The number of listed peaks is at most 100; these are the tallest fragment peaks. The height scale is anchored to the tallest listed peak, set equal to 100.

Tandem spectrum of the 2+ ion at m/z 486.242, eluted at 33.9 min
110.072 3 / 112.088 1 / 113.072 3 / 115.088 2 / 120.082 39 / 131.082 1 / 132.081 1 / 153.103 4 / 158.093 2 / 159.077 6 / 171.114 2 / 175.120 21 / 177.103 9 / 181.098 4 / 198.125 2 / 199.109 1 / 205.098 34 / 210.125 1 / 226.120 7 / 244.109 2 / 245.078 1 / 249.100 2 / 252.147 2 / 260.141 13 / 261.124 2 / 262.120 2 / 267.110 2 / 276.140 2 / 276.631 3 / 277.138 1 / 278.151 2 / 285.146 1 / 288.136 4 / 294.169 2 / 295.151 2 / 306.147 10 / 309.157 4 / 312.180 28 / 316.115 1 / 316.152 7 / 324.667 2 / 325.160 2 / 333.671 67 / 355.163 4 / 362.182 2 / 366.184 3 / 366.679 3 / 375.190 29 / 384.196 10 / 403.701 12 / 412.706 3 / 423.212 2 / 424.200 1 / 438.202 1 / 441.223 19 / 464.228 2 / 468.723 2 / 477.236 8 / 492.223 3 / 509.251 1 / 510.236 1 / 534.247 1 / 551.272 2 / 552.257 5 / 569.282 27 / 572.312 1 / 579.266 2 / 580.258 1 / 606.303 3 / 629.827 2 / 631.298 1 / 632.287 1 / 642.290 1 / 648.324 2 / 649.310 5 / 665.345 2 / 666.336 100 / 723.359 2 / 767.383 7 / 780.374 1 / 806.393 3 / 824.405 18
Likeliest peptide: FGTPQEHR (99%)
Protein: Nuclear receptor coactivator 5 (NCOA5, Q9HCD5)
Ions assigned: 110.072 -> immonium H; 112.088 -> immonium R-NH3; 120.082 -> immonium F; 131.082 -> internal GT-CO; 158.093 -> y1-NH3; 159.077 -> internal GT; 171.114 -> internal TP-CO; 175.120 -> y1; 177.103 -> a2; 181.098 -> internal TP-H2O; 198.125 -> internal PQ-CO; 199.109 -> internal TP; 205.098 -> b2; 226.120 -> internal PQ; 249.100 -> internal EH-H2O; 267.110 -> internal EH; 276.140 -> y4-H2O(2+); 276.631 -> y4-NH3(2+); 278.151 -> a3; 285.146 -> y4(2+); 288.136 -> b3-H2O; 294.169 -> y2-H2O; 295.151 -> y2-NH3; 306.147 -> b3; 312.180 -> y2; 324.667 -> y5-H2O(2+); 325.160 -> y5-NH3(2+); 333.671 -> y5(2+); 355.163 -> internal PQE; 375.190 -> y6-H2O(2+); 384.196 -> y6(2+); 403.701 -> y7-H2O(2+); 412.706 -> y7(2+); 423.212 -> y3-H2O; 424.200 -> y3-NH3; 441.223 -> y3; 477.236 -> parent-H2O(2+); 492.223 -> internal PQEH; 551.272 -> y4-H2O; 552.257 -> y4-NH3; 569.282 -> y4; 642.290 -> b6-H2O; 648.324 -> y5-H2O; 649.310 -> y5-NH3; 666.336 -> y5; 767.383 -> y6; 806.393 -> y7-H2O; 824.405 -> y7

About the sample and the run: The sample derives from Homo sapiens. Fragmentation = HCD.